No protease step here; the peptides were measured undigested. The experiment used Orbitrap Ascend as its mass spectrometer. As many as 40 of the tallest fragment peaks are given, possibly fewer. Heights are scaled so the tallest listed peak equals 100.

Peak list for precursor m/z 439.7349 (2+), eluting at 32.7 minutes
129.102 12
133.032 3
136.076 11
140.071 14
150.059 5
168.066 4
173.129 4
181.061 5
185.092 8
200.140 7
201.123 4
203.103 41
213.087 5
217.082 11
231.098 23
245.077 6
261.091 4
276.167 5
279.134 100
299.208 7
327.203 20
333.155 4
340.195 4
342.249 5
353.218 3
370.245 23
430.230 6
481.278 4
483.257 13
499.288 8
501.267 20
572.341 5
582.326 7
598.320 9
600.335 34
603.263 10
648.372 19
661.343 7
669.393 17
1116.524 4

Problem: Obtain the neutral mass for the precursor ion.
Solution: A neutral mass of 877.455 Da follows from (m/z − 1.00728) × 2.

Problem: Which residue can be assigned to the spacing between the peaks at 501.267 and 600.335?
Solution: The two peaks differ by 99.068; this matches valine (V), residue mass 99.068.

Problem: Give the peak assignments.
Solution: 279.134 y2 | 648.372 y6 | 231.098 b2 | 430.230 b4 | 501.267 b5 | 600.335 b6 | 213.087 b2-H2O | 483.257 b5-H2O | 582.326 b6-H2O | 340.195 b7-H2O²⁺ | 203.103 a2 | 572.341 a6 | 200.140 internal-AK | 299.208 internal-KAV | 370.245 internal-AKAV | 136.076 Y immonium

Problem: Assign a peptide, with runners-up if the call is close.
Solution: TEAKAVPY [near certain, 99%]

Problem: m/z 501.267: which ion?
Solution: Ion: b5. m/z: 501.267. Corresponds to the first 5 residues (TEAKA), charge 1+.

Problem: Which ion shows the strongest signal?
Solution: That peak, m/z 279.134, is y2: the last 2 residues (PY), charge 1+.

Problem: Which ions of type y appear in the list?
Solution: y2 and y6.